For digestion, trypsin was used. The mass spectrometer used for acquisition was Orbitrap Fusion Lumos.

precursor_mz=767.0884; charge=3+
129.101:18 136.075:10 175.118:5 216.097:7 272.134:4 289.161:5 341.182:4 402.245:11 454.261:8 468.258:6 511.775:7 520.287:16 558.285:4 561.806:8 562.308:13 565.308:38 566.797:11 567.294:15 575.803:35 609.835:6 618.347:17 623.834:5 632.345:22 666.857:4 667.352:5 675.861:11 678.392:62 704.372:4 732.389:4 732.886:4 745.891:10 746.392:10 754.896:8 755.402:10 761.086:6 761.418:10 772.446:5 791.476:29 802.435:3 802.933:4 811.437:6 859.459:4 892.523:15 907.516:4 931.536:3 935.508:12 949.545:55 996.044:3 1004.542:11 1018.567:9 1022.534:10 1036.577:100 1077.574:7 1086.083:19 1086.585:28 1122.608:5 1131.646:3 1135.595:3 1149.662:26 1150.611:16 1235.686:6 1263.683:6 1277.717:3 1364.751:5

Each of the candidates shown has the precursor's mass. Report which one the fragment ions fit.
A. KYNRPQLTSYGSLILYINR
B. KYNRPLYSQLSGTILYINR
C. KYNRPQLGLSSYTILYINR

Candidate B: KYNRPLYSQLSGTILYINR. The b and y ion matches total 11 for A, 27 for B and 13 for C.

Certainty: 0.99
Annotated peaks: Imm-Y = 136.075, y1 = 175.118, int. SQ = 216.097, y2-NH3 = 272.134, y2 = 289.161, y3 = 402.245, b7^2 = 468.258, b8^2 = 511.775, b4 = 562.308, y4 = 565.308, b9-H2O^2 = 566.797, b9-NH3^2 = 567.294, b9^2 = 575.803, b10-NH3^2 = 623.834, b10^2 = 632.345, b11-H2O^2 = 666.857, b11-NH3^2 = 667.352, b11^2 = 675.861, y5 = 678.392, b12^2 = 704.372, b13-H2O^2 = 745.891, b13-H2O^2 M+1 = 746.392, b13^2 = 754.896, y13-H2O^2 = 755.402, p-H2O^3 = 761.086, p-NH3^3 = 761.418, b6 = 772.446, y6 = 791.476, b14-H2O^2 = 802.435, b14-H2O^2 M+1 = 802.933, b14^2 = 811.437, b15-NH3^2 = 859.459, y7 = 892.523, a7 = 907.516, y8-H2O = 931.536, b7 = 935.508, y8 = 949.545, y17-NH3^2 = 996.044, y17^2 = 1004.542, y9-H2O = 1018.567, b8 = 1022.534, y9 = 1036.577, y18-NH3^2 = 1077.574, y18^2 = 1086.083, y18^2 M+1 = 1086.585, y10-H2O = 1131.646, y10 = 1149.662, a10 = 1235.686, b10 = 1263.683, y11 = 1277.717, y12 = 1364.751